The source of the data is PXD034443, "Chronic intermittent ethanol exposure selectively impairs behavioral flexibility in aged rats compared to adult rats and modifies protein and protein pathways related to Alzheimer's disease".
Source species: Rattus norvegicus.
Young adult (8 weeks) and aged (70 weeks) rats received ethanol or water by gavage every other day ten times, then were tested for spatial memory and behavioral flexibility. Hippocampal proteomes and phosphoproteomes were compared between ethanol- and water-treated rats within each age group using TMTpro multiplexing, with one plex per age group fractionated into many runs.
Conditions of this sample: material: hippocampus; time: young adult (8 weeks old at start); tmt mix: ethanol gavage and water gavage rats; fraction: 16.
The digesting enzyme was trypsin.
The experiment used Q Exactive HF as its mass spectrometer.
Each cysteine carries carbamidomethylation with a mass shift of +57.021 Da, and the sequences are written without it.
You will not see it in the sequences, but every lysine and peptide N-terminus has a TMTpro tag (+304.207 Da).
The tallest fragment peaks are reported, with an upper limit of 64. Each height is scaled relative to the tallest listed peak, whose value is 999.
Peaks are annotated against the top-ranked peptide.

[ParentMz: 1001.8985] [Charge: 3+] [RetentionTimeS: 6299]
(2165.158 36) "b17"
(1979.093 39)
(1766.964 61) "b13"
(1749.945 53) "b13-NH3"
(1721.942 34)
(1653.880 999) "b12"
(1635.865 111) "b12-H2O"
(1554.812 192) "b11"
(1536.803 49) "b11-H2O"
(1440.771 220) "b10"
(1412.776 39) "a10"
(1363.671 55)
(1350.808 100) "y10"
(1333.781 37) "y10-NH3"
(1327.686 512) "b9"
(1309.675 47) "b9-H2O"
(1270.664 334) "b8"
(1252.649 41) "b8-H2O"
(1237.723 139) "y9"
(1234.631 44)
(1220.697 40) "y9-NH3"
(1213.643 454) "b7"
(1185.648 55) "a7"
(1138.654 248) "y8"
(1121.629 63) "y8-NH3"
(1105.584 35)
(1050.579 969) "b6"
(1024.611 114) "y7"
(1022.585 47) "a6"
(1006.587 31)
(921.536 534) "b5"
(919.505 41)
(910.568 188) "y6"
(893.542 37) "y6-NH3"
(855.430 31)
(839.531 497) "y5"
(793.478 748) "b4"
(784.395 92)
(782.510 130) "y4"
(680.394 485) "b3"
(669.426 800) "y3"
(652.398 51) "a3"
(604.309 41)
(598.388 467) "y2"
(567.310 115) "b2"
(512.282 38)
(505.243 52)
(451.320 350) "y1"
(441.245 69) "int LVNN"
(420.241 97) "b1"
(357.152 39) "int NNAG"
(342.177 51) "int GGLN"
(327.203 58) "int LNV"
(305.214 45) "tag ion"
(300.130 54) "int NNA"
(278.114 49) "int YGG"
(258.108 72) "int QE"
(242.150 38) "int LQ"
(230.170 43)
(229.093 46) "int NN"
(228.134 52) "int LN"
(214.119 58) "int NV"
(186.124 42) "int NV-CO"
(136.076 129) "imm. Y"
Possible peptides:
1) DFLLQEYGGLNVLVNNAGIAFK | 99%
Elemental formula: C127[13C]14H221N29[15N]4O38 | Monoisotopic mass: 3002.6726 Da | Mass error: +0.3 ppm | Matched intensity: 95% | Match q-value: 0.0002 | Order taken from the database: none